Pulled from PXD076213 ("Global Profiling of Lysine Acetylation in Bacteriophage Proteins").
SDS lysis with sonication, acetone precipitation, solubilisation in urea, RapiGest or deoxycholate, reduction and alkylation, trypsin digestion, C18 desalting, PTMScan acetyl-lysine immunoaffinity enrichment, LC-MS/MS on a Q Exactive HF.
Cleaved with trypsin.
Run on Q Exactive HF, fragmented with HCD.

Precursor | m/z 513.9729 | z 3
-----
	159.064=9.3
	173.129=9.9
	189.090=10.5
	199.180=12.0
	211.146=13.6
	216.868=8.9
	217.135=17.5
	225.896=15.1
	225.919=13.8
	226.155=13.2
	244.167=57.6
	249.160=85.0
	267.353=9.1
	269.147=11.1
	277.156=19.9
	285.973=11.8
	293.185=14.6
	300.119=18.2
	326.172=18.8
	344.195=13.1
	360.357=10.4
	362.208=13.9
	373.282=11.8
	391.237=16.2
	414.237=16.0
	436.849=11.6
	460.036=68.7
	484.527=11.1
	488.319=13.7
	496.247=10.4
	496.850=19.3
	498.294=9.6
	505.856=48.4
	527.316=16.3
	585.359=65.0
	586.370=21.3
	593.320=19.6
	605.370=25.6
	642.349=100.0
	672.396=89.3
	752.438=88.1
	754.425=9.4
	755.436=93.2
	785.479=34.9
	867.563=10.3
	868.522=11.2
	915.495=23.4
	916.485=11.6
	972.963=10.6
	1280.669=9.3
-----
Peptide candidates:
#1 KGVELDLLSPDLLK (prob. 99%)
PTMs: none | Molecular formula: C70H122N16O22 | Error: +3.2 ppm | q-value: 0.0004 | Measured neutral mass: 1538.897 Da
Peaks accounted for: 373.282 [y3], 585.359 [y5], 293.185 [y5++], 672.396 [y6], 785.479 [y7], 414.237 [b4], 527.316 [b5], 642.349 [b6], 755.436 [b7], 868.522 [b8], 498.294 [y9-H2O++], 300.119 [internal SPD], 326.172 [internal PDL]
Probable second peptide in the scan: LYFTLFPK [z=2] - 244.167 [y2], 277.156 [b2], 391.237 [y3], 605.370 [y5], 752.438 [y6], 915.495 [y7]